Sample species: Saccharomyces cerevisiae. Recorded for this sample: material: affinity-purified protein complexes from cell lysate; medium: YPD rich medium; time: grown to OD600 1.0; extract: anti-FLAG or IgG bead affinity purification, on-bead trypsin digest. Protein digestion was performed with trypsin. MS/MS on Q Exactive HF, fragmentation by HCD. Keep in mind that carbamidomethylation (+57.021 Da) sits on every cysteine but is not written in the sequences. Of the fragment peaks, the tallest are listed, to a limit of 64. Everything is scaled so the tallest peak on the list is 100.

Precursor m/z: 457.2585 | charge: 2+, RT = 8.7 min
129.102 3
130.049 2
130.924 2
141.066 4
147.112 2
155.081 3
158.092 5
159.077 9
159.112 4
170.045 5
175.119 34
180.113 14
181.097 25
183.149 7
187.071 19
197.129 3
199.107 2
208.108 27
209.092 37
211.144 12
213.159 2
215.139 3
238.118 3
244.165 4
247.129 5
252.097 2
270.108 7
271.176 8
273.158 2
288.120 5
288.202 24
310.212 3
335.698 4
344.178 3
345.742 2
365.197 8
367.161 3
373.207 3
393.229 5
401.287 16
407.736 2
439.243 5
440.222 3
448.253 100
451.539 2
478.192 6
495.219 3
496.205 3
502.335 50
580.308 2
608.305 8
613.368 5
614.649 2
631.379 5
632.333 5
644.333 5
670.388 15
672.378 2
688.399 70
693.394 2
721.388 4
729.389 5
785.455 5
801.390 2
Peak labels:
mz,ion
448.25,precursor-H2O^2
688.40,y6
502.34,y4
209.09,b2-NH3
175.12,y1
208.11,b2-H2O
288.20,y2
187.07,int GE
401.29,y3
670.39,y6-H2O
159.08,int GE-CO
608.31,b6-H2O
271.18,y2-NH3
270.11,int GET-H2O
288.12,int GET
785.46,y7
631.38,y5
158.09,y1-NH3
613.37,y5-H2O
393.23,y7^2
721.39,b7-H2O
335.70,y6-H2O^2
197.13,int TI-H2O
215.14,int TI
496.21,b5-NH3
155.08,int PG
495.22,b5-H2O
Candidate peptides: {"QPGETIIR": 0.99}
PTMs: none
Chemical formula: C39H68N12O13
Error: -0.5 ppm
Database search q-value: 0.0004
Protein match: cAMP-dependent protein kinase regulatory subunit (BCY1, P07278)
Protein positions: 324-331
Protein's organism: Saccharomyces cerevisiae
Observed mass: 912.502 Da
Termini: one end was not made by the enzyme